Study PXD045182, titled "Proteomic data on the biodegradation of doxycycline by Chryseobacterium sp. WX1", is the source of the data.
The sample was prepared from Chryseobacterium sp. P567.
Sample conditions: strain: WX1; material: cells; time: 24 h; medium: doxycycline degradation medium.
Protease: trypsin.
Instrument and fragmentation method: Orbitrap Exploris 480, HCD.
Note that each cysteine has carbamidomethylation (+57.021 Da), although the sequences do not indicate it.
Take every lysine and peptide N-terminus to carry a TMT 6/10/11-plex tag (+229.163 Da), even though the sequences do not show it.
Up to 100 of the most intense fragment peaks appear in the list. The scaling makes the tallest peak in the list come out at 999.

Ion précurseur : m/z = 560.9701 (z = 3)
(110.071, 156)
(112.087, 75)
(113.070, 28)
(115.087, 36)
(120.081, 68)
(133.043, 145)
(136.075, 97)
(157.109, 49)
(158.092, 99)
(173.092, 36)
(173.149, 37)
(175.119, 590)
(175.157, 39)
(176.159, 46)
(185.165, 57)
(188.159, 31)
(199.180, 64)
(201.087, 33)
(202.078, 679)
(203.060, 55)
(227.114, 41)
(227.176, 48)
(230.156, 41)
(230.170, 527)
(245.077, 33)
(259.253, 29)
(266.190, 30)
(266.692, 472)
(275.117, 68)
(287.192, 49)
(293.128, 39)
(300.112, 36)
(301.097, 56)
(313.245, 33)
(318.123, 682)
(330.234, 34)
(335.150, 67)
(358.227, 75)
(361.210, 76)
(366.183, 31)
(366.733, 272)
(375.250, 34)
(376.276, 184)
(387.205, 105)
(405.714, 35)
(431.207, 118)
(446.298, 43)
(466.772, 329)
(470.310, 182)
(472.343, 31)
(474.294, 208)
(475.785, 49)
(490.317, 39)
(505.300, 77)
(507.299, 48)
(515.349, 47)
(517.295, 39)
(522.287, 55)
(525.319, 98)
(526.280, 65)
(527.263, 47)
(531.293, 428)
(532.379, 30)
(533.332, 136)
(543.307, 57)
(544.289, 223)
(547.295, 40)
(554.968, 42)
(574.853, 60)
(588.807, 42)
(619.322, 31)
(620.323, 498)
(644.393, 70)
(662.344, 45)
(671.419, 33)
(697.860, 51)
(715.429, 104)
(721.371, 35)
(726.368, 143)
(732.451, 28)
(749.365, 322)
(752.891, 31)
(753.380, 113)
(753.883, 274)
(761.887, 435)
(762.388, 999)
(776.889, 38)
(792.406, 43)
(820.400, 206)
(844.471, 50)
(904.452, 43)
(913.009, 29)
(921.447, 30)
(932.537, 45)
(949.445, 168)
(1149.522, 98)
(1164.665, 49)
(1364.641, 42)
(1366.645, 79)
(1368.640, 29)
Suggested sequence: GAFDEAEAEKR
Match confidence: 99%
Molecular formula: C67[13C]8H119N17[15N]2O24 | Theoretical neutral mass: 1679.8884 Da | Precursor error: +0.0 ppm | Share of listed intensity explained: 42% | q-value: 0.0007 | Precursor neutral mass: 1679.888 Da
Annotation:
- 112.087: R-17 immonium
- 120.081: F immonium
- 157.109: y1-18
- 158.092: y1-17
- 175.119: y1
- 230.170: cleaved tag
- 266.692: y2^2+
- 287.192: b1
- 330.234: a2
- 358.227: b2
- 366.733: y4^2+
- 466.772: y6^2+
- 505.300: b3
- 515.349: y2-17
- 522.287: y7-18^2+
- 531.293: y7^2+
- 532.379: y2
- 554.968: precursor-18^3+
- 588.807: y8^2+
- 620.323: b4
- 644.393: y3-17
- 662.344: y9^2+
- 697.860: y10^2+
- 715.429: y4-17
- 721.371: a5
- 732.451: y4
- 749.365: b5
- 792.406: a6
- 820.400: b6
- 844.471: y5-17
- 921.447: a7
- 932.537: y6
- 949.445: b7
- 1149.522: b9